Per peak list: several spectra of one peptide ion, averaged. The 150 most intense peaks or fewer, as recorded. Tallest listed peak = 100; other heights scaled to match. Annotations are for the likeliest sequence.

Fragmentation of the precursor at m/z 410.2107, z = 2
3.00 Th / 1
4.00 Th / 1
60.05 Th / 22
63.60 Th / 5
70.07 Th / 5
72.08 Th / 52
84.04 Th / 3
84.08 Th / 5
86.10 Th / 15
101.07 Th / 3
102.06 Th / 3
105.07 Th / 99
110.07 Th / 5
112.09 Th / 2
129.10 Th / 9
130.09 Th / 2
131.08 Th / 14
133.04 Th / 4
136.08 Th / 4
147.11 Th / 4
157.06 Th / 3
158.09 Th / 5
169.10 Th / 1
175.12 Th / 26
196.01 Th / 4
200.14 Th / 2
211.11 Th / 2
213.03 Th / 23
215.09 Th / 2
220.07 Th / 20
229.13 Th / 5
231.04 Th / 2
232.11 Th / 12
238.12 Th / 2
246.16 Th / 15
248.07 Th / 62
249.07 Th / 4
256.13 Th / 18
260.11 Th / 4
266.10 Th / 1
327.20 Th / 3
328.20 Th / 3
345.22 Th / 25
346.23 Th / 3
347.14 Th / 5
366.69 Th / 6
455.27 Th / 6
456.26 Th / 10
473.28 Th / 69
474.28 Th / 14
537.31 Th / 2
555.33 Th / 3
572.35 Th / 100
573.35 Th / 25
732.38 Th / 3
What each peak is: 175.12 y1 +R, 246.16 y2 +A, 345.22 y3 +V, 473.28 y4 +Q, 572.35 y5 +V, 732.38 y6 +C[Carbamidomethyl], 366.69 y6++, 248.07 b2 +SC[Carbamidomethyl], 347.14 b3 +V, 158.09 y1-NH3, 229.13 y2-NH3, 328.20 y3-NH3, 455.27 y4-H2O, 456.26 y4-NH3, 555.33 y5-NH3, 60.05 a1, 220.07 a2, 232.11 int(C[Carbamidomethyl]V-CO), 260.11 int(C[Carbamidomethyl]V), 327.20 int(VQV), 72.08 Imm-V, 84.04 Imm-Q-NH3, 101.07 Imm-Q, 112.09 Imm-R-NH3, 133.04 Imm-C(cam), 249.07 b2 iso1, 346.23 y3 iso1, 474.28 y4 iso1, 573.35 y5 iso1
Rank 1: SC[Carbamidomethyl]VQVAR
Posterior probability: 0.99
Mods: carbamidomethylation on C2; Chemical formula: C32H58N12O11S; Theoretical neutral mass: 818.4069 Da; Protein: Putative reactive intermediate deaminase TdcF (tdcF, P0AGL2); Residues: 106-112; Protein's organism: Escherichia coli

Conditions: The biological material was derived from Escherichia coli. Ion dissociation was performed by HCD.